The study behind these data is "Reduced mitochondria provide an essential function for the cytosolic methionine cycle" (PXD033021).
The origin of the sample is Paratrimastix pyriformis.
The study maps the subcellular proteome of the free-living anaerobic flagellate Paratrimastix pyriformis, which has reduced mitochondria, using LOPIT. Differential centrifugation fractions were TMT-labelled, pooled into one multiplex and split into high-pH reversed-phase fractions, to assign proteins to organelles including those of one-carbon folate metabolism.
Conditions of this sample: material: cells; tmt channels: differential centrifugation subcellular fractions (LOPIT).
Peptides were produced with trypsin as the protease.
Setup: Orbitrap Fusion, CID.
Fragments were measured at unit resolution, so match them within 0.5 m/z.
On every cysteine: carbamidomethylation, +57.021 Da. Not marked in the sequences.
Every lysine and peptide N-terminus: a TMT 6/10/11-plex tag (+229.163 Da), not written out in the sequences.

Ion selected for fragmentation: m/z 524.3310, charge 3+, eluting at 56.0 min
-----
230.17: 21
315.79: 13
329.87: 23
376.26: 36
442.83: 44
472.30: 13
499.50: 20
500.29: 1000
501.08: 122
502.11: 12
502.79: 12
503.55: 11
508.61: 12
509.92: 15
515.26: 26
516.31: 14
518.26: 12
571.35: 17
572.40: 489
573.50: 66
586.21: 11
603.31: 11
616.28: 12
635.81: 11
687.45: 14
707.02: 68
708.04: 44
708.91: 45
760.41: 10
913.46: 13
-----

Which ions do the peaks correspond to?
376.26 [y_1], 572.40 [y_3], 687.45 [y_4], 329.87 [b_2^2], 442.83 [b_4^2], 500.29 [b_5^2], 573.50 [y_3 M+1]

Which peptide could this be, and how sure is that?
1) AKPEDPVK	99%

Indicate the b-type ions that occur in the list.
b2, b4 and b5.

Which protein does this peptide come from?
Nucleoside diphosphate kinase (PAPYR_7175, A0ABQ8UDL7), residues 174 to 181.